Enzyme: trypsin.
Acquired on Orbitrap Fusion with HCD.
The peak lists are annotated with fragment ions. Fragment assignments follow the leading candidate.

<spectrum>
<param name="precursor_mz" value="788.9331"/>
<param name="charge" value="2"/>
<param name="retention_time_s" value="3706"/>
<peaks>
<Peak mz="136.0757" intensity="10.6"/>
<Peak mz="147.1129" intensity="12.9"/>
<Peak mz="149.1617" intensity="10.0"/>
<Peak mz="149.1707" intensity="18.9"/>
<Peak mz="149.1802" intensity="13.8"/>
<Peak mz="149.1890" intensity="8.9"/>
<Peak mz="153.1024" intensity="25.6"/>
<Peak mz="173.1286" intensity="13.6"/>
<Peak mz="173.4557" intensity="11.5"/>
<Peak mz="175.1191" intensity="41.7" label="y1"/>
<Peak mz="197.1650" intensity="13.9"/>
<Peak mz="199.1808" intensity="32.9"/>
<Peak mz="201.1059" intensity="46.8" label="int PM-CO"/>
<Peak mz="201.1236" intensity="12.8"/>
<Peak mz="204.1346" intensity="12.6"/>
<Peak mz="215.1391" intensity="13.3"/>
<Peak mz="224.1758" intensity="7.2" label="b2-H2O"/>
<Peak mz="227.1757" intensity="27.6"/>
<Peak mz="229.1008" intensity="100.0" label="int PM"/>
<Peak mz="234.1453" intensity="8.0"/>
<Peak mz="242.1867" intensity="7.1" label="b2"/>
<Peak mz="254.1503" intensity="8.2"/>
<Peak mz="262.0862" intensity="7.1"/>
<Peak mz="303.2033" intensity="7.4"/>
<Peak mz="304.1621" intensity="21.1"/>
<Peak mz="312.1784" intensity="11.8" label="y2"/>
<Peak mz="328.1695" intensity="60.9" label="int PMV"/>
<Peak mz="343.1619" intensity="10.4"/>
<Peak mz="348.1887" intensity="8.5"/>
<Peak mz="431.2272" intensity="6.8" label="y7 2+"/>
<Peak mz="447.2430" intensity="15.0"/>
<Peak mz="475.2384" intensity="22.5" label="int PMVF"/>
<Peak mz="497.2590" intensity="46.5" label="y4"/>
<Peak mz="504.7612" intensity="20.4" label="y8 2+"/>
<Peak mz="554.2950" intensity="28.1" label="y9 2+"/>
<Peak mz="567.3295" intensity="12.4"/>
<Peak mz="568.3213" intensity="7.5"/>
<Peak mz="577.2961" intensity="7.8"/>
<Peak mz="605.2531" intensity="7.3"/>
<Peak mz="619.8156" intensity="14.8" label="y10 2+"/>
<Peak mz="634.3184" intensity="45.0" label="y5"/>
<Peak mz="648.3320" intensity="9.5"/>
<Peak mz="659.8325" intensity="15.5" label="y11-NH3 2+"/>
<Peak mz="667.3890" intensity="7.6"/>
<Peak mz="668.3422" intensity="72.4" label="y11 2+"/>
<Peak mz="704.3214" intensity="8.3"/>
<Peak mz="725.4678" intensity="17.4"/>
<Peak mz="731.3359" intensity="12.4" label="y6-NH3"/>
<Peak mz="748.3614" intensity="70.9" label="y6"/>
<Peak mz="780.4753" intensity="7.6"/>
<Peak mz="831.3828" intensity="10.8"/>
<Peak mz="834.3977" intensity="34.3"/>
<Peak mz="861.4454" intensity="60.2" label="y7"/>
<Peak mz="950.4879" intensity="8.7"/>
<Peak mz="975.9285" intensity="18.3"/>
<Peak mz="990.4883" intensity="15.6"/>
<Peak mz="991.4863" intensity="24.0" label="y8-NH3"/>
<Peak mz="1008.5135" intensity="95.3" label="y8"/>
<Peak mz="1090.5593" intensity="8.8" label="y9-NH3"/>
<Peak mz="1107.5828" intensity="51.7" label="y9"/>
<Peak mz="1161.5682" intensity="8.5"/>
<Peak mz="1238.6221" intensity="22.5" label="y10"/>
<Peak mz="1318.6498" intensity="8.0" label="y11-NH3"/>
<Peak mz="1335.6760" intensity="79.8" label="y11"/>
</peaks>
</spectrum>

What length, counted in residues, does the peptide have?
Its length is 13 residues.

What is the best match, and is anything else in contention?
* KIPMVFLNHGQHR, 0.99

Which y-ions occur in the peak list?
y1, y2, y4, y5, y6, y7, y8, y9, y10 and y11.

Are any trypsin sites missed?
1, after K1.

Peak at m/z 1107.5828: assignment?
That peak, m/z 1107.5828, is y9: the last 9 residues (VFLNHGQHR), charge 1+.

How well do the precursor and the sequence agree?
+3.8 ppm, based on a calculated m/z of 788.9301.